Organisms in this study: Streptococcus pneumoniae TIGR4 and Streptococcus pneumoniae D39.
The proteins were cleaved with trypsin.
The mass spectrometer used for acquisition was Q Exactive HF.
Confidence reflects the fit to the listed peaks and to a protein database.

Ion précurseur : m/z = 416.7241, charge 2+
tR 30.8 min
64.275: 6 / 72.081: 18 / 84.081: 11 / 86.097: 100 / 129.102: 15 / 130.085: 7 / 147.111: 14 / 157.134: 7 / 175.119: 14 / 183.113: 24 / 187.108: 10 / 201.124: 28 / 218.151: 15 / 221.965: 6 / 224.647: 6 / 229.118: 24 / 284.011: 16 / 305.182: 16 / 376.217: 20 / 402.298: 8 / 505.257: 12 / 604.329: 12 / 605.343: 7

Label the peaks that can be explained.
147.111 (y1 +K), 218.151 (y2 +A), 305.182 (y3 +S), 376.217 (y4 +A), 505.257 (y5 +E), 604.329 (y6 +V), 229.118 (b2 +LD), 129.102 (y1-H2O), 130.085 (y1-NH3), 201.124 (a2), 72.081 (immonium V), 84.081 (immonium K-NH3), 86.097 (immonium L/I)

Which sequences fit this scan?
LDVEASAK [confident]

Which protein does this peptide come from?
Pyruvate kinase (pyk, A0A0H2ZQE0, Streptococcus pneumoniae), residues 33 to 40.

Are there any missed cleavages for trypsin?
No missed cleavages.